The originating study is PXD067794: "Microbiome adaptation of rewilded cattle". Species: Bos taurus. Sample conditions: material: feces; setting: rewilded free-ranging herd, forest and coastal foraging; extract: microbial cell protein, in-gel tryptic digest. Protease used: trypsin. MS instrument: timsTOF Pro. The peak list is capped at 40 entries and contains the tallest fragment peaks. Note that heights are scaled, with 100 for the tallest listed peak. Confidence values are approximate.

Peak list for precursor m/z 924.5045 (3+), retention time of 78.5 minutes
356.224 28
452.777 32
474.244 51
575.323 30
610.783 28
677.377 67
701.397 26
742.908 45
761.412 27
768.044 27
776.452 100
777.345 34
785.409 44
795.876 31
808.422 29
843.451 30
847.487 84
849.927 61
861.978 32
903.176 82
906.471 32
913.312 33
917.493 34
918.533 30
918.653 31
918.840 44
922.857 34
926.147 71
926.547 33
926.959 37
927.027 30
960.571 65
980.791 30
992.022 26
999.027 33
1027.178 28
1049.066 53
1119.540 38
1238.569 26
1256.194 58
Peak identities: 677.377 -> y6 | 776.452 -> y7 +V | 847.487 -> y8 +A | 960.571 -> y9 +L | 1256.194 -> y22++ | 474.244 -> b4 | 785.409 -> b13++ | 849.927 -> b14++ +E | 906.471 -> b15++ +I | 903.176 -> prec-CH4SO+++ | 918.840 -> prec-NH3+++
Sequences that fit:
1. LM[Oxidation]NVFLKDSITTW[Trp->Kynurenin]EILAVSLSDKK, 0.35
Neutral mass: 2770.492 Da